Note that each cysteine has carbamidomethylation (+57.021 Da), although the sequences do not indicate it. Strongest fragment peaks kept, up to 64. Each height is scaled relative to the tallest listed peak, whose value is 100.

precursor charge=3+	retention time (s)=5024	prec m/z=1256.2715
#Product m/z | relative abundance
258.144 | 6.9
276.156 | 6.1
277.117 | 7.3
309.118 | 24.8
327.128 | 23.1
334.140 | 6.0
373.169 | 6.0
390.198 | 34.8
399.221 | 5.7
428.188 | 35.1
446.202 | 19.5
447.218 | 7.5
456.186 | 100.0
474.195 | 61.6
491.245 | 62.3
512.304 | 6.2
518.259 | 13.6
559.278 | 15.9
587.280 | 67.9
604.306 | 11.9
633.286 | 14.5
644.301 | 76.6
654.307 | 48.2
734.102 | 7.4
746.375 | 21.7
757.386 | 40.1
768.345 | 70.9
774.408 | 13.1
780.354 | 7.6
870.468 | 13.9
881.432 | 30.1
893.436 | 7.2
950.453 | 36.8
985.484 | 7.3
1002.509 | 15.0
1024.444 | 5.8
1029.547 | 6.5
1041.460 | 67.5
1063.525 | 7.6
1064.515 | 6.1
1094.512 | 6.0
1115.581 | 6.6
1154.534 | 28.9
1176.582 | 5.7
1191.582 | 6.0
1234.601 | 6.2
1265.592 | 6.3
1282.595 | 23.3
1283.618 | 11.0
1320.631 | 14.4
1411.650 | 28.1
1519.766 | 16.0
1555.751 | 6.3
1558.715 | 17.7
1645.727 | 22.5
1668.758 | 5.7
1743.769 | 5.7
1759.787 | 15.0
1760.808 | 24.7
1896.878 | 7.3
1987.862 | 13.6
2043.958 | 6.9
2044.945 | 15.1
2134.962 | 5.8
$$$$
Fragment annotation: 276.16 = y2, 390.20 = y3, 491.25 = y4, 654.31 = y5, 768.35 = y6, 881.43 = y7, 1041.46 = y8, 1154.53 = y9, 1282.60 = y10, 1411.65 = y11, 1558.72 = y12, 1645.73 = y13, 1759.79 = y14, 1987.86 = y16, 2134.96 = y17, 604.31 = b6, 774.41 = b8, 1002.51 = b10, 1115.58 = b11, 1519.77 = b15, 258.14 = y2-H2O, 373.17 = y3-NH3, 1024.44 = y8-NH3, 1265.59 = y10-NH3, 633.29 = y10-NH3 2+, 327.13 = b4-NH3, 474.20 = b5-NH3, 587.28 = b6-NH3, 644.30 = b7-NH3, 757.39 = b8-NH3, 870.47 = b9-NH3, 985.48 = b10-NH3, 277.12 = int FE, 334.14 = int GFE, 399.22 = int GILD, 447.22 = int GFEI, 518.26 = int FEQL
Best hit: QGASFIGILDIAGFEIFDLNSFEQLCINYTNEK
Est. probability: 0.50
Could also be: QGASFLGILDIAGFEIFEVNSFEQLCINYTNEK, probability 0.40
More than one peptide fits the precursor and some of the fragments.

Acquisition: The sample analysed here came from Homo sapiens. Sample conditions: run type: fraction series; material: primary fibroblasts, quiescent; genotype: mixed 1:1: Atg5 knockout and wild type with vector; method: SILAC 13C6 Arg/Lys heavy (wild type) vs light (Atg5-/-), high-pH fractionation, Q Exactive; silac mix: heavy wild type plus vector, light Atg5-/-; fraction: fraction 5. Proteins were cut into peptides with trypsin. Fragmentation was carried out by HCD.